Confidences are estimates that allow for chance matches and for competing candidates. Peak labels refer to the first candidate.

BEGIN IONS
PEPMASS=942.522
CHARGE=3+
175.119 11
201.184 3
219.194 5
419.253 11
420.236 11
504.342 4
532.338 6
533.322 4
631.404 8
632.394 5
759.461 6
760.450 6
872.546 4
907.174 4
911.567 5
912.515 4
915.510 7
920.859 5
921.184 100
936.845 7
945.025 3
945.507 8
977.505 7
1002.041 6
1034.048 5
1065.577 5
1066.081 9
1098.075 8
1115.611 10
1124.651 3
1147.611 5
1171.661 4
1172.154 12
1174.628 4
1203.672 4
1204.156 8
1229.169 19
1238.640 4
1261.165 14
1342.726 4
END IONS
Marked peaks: 175.119 is y1+ +R, 977.505 is y18++, 1034.048 is y19++ +I, 1098.075 is y20++ +Q, 1147.611 is y21++ +V, 1204.156 is y22++ +L, 419.253 is b1+ +(+304.21)-N, 532.338 is b2+ +L, 631.404 is b3+ +V, 759.461 is b4+ +Q, 872.546 is b5+ +I, 912.515 is b14++, 1238.640 is y11-NH3+, 945.507 is y18-CH4SO++, 1002.041 is y19-CH4SO++, 1115.611 is y21-CH4SO++, 1172.154 is y22-CH4SO++, 911.567 is b6-H2O+, 1203.672 is b20-NH3++, 504.342 is a2+, 921.184 is precursor-CH4SO+++, 936.845 is precursor-NH3+++
Candidates, best first:
1. (+304.21)-NLVQIGIGGWQ(+0.98)VPRPAVANM(+15.99)VER 0.65
2. (+304.21)-NLVQIGIGGWQVPRPAVAN(+0.98)M(+15.99)VER 0.05
Precursor neutral mass: 2824.544 Da

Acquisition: Origin (species): Phaeodactylum tricornutum. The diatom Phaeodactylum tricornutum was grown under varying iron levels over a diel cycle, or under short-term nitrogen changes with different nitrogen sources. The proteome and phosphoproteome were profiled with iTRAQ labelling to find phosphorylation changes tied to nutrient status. Recorded for this sample: material: cells. Protease: trypsin. What were the spectra measured on? LTQ Orbitrap Velos.